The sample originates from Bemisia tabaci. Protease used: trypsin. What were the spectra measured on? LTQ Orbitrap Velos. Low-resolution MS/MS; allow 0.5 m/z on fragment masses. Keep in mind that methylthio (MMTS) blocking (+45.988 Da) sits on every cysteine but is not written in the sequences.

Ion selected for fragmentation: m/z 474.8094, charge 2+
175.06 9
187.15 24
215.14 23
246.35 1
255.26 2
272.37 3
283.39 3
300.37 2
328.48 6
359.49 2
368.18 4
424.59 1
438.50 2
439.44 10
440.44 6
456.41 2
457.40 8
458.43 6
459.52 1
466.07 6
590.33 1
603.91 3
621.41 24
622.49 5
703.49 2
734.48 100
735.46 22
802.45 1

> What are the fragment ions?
{"187.15": "a2", "215.14": "b2", "246.35": "y2", "300.37": "a3", "328.48": "b3", "368.18": "y6(2+)", "466.07": "parent-H2O(2+)", "621.41": "y5", "622.49": "y5 13C", "703.49": "b6", "734.48": "y6", "735.46": "y6 13C"}

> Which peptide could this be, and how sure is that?
TLIYVLVK (almost certain)

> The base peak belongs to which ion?
The peak at m/z 734.48 is the ion y6, which here means the last 6 residues (IYVLVK), charge 1+.